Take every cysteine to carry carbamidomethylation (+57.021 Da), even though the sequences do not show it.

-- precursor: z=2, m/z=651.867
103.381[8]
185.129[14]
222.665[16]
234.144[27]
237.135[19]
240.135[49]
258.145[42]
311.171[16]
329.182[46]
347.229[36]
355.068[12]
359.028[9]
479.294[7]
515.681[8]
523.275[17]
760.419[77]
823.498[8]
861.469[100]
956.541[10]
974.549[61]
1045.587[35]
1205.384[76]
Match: GSIALTGAEGVLSK
Est. probability: 90%
Modifications: none
Molecular formula: C56H99N15O20
Matched intensity: 74%
Bonds covered: 6 of 13
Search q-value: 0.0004
Species: Verticillium dahliae
Observed mass: 1301.719 Da
Annotated peaks:
103.381[8] (unknown)
185.129[14] (internal IA)
222.665[16] (unknown)
234.144[27] (y2)
237.135[19] (unknown)
240.135[49] (b3-H2O)
258.145[42] (b3)
311.171[16] (b4-H2O)
329.182[46] (b4)
347.229[36] (y3)
355.068[12] (unknown)
359.028[9] (unknown)
479.294[7] (unknown)
515.681[8] (unknown)
523.275[17] (unknown)
760.419[77] (y8)
823.498[8] (unknown)
861.469[100] (y9)
956.541[10] (y10-H2O)
974.549[61] (y10)
1045.587[35] (y11)
1205.384[76] (unknown)

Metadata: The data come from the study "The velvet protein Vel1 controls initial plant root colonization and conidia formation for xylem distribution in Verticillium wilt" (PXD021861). The sample was prepared from Verticillium dahliae JR2. Recorded for this sample: strain: JR2; material: mycelium; medium: potato dextrose medium; time: 72 h growth; extract: GFP-Trap affinity pull-down. Proteins were proteolysed with trypsin. The instrument used was Q Exactive HF. These are deconvoluted peaks, so an ion of higher charge, the precursor included, can appear at its 1+ m/z.